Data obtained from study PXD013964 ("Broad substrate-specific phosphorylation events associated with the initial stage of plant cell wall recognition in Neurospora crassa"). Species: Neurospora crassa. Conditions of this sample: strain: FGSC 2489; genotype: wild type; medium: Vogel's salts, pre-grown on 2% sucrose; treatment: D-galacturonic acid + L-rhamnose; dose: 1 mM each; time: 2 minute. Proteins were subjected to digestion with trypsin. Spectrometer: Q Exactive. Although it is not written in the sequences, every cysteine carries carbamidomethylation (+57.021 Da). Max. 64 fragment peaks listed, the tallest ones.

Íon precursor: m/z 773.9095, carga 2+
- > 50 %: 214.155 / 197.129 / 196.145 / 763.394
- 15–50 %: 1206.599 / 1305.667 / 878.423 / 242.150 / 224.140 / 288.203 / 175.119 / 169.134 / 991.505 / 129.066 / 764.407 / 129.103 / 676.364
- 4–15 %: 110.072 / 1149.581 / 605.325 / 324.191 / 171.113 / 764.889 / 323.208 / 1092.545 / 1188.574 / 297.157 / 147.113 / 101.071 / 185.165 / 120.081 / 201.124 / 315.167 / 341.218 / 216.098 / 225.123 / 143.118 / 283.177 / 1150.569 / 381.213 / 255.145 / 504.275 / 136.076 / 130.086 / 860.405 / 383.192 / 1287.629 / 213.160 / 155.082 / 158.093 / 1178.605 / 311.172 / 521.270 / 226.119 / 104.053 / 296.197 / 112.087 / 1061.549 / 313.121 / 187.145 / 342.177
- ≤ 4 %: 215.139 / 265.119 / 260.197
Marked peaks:
ion	m/z
y1 +R	175.119
y2 +L	288.203
y4 +SE	504.275
y5 +T	605.325
y6 +A	676.364
y7 +S	763.394
y8 +D	878.423
y9 +L	991.505
y10 +T	1092.545
y11 +G	1149.581
y12 +G	1206.599
y13 +V	1305.667
b2 +QI	242.150
b3 +V	341.218
y1-NH3	158.093
y8-H2O	860.405
b2-H2O	224.140
b2-NH3	225.123
b3-H2O	323.208
b3-NH3	324.191
b4-NH3	381.213
a1	101.071
a2	214.155
internal IV-CO	185.165
internal TL-CO	187.145
internal TL-H2O	197.129
internal IV	213.160
internal TL	215.139
internal GGT	216.098
internal VGGT	315.167
R-NH3 immonium	112.087
First choice: QIVGGTLDSATSELR
Certainty: confident, 99%
Calculated monoisotopic mass: 1545.7999 Da | Intensity explained: 67% | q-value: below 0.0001 | Protein match: 1-(5-phosphoribosyl)-5-[(5-phosphoribosylamino)methylideneamino] imidazole-4-carboxamide isomerase (his-7, Q7RXQ8) | Location: 17-31 | Organism: Neurospora crassa | Stretches of unproven order: Q1-I2, S12-E13